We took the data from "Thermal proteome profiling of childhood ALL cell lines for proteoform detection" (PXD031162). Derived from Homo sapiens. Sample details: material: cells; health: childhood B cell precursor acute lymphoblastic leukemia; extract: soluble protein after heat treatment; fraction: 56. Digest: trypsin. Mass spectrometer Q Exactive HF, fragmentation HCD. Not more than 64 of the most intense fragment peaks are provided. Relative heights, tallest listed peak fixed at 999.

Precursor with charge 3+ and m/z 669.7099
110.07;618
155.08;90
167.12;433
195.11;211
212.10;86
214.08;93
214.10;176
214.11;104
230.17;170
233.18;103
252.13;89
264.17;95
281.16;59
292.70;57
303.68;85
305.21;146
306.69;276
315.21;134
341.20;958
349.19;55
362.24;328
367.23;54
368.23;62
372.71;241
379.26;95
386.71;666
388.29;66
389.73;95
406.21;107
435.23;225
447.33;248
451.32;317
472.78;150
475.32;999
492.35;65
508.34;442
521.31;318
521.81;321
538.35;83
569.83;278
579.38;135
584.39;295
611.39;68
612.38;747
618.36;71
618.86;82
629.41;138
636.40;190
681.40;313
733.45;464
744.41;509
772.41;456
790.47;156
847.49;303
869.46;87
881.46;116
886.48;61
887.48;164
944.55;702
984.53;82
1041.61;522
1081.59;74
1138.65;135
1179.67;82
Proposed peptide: (tmtpro)-GLHC(cam)PPPPGGPGAGK(tmtpro)
Certainty: 0.99
Mods: a TMTpro tag on the N-terminus, carbamidomethylation on C4 and a TMTpro tag on K15; Chemical formula: C77[13C]14H145N21[15N]4O23S; Calculated monoisotopic mass: 2006.1017 Da; Mass error: +3.1 ppm; Cleavages seen: 14 of 14; Protein match: Retinoic acid receptor RXR-beta (RXRB, P28702); Protein positions: 188-202; Organism: Homo sapiens; Measured neutral mass: 2006.108 Da
Fragment ions:
110.07;618 (imm(H))
155.08;90 (int(PG))
167.12;433 (int(PP-CO))
195.11;211 (int(PP))
212.10;86 (int(PGG))
214.08;93 (?)
214.10;176 (?)
214.11;104 (?)
230.17;170 (?)
233.18;103 (?)
252.13;89 (int(PPG))
264.17;95 (?)
281.16;59 (?)
292.70;57 (?)
303.68;85 (?)
305.21;146 (whole tag)
306.69;276 (b3^2)
315.21;134 (?)
341.20;958 (?)
349.19;55 (int(PPPG))
362.24;328 (b1)
367.23;54 (y5^2)
368.23;62 (?)
372.71;241 (?)
379.26;95 (?)
386.71;666 (b4^2)
388.29;66 (?)
389.73;95 (?)
406.21;107 (int(PPPGG))
435.23;225 (b5^2)
447.33;248 (a2)
451.32;317 (y1)
472.78;150 (y8^2)
475.32;999 (b2)
492.35;65 (?)
508.34;442 (y2)
521.31;318 (y9^2)
521.81;321 (y9^2 M+1)
538.35;83 (?)
569.83;278 (y10^2)
579.38;135 (y3)
584.39;295 (a3)
611.39;68 (?)
612.38;747 (b3)
618.36;71 (y11^2)
618.86;82 (y11^2 M+1)
629.41;138 (?)
636.40;190 (y4)
681.40;313 (?)
733.45;464 (y5)
744.41;509 (a4)
772.41;456 (b4)
790.47;156 (y6)
847.49;303 (y7)
869.46;87 (b5)
881.46;116 (?)
886.48;61 (?)
887.48;164 (?)
944.55;702 (y8)
984.53;82 (?)
1041.61;522 (y9)
1081.59;74 (?)
1138.65;135 (y10)
1179.67;82 (?)